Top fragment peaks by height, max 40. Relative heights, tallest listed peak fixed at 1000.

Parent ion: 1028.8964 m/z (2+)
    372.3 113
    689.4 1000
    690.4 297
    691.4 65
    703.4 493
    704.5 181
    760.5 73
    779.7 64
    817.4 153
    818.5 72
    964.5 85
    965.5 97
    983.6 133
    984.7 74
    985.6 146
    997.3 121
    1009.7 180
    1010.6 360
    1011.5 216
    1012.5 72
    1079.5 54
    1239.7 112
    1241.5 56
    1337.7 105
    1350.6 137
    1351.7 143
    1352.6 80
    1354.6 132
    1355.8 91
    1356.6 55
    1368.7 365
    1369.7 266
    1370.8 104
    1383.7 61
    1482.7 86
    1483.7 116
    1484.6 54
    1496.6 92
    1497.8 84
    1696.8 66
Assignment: SC[+71.0371]VDVNEC[+57.0215]DM[+15.9949]GAPC[+57.0215]EQR
Confidence: uncertain, 60%
Lower-ranked matches: something else (uncertain, 40%)
Neutral mass: 2055.778 Da
Explained peaks: y5+ or b6+ (689.4), y6+ (760.5), y7+ (817.4), y8+ (964.5), y16++ (985.6), y9+ (1079.5), y10+ (1239.7), b12-H2O+ or y11-H2O+ (1350.6), b12-NH3+ or y11-NH3+ (1351.7), y11+ (1368.7), y11+ isotope (1369.7), y12+ (1482.7), y14+ (1696.8)

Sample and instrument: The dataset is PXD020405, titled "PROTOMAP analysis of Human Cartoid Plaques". Taxon: Homo sapiens. The study compares the proteome of ruptured (ulcerated) regions of human carotid atherosclerotic plaques with stable plaque tissue from the same specimens, using the PROTOMAP approach. Experimental condition: material: carotid atherosclerotic plaque tissue; clinical group: carotid atherosclerosis; method: SDS-PAGE in-gel tryptic digest, label-free LC-MS/MS; fraction: gel band 10. The protease used was trypsin. Fragmentation: CID. Fragment masses are of low resolution, good to about 0.5 m/z.